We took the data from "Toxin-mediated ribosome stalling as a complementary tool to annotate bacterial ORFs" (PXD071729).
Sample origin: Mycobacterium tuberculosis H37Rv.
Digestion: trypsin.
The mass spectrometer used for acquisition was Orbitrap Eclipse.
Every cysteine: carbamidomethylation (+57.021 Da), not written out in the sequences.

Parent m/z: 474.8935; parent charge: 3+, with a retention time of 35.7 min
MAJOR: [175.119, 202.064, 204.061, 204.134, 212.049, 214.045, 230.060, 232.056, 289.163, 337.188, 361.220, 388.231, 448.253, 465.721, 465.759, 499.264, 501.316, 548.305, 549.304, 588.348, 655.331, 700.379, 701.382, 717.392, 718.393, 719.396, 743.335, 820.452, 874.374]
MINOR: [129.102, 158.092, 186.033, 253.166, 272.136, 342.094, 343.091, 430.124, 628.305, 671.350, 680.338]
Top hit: LRNDEDMTSSVR 99%
Modifications: none; Molecular formula: C55H95N19O23S; Monoisotopic mass: 1421.6569 Da; Error: +1.2 ppm; Share of listed intensity explained: 32%; Taxon: Mycobacterium tuberculosis; Neutral mass: 1421.659 Da; Stretches of unproven order: L1-D4, S10-V11
Identified fragments: y1 +R (175.119) | y3 +SV (361.220) | y4 +S (448.253) | y5 +T (549.304) | y6 +M (680.338) | b4 (499.264) | b5 +E (628.305) | b6 +D (743.335) | b7 +M (874.374) | y1-NH3 (158.092) | b2-NH3 (253.166)